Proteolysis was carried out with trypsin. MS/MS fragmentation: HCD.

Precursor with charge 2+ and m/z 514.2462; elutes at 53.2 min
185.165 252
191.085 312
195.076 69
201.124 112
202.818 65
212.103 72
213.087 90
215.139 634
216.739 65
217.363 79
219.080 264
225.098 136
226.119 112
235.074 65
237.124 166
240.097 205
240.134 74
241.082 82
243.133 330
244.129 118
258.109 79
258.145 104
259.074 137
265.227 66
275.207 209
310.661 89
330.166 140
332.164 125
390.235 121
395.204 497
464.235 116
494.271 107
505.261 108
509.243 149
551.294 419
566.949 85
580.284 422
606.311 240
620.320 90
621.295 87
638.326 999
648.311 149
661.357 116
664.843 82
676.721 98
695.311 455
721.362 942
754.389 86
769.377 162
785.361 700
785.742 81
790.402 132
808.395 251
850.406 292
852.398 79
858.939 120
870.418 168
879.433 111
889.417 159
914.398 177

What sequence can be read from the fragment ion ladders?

Precursor m/z = 514.2462, charge = 2+, neutral mass = 1026.478 Da.

y ladder from the C-terminus, baseline water + proton = 19.018:
y ion 395.204: +376.186 = a stretch that the mass alone does not identify
y ion 494.271: +99.067 = V
y ion 551.294: +57.023 = G
y ion 638.326: +87.032 = S
y ion 785.361: +147.035 = M(+15.99)
y ion 914.398: +129.037 = E
From the end of the y ladder to the whole peptide (MH+): 113.09 = L/I

Sequence with mass gaps: LEM(ox)SGV[gap 376.186]. Any L could be I.

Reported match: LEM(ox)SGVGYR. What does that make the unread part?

The gap of 376.186 is GYR, calculated 376.186.
Its calculated mass is 1026.480 Da, and the precursor gives 1026.478.

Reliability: confident, 99%
Annotation: a2 215.139, SGV-H2O internal 226.119, b2 243.133, SGV internal 244.129, y6-H2O++ 310.661, y3 395.204, y4 494.271, y5 551.294, y6-H2O 620.320, y6-NH3 621.295, y6 638.326, y7-CH4SO 721.362, y7 785.361, y8-CH4SO 850.406, y8 914.398
Likely also present: IVKDTITYTDDKK (3+), giving y2 275.207, y3 390.235, y4 505.261, y5 606.311, y6 769.377, y7 870.418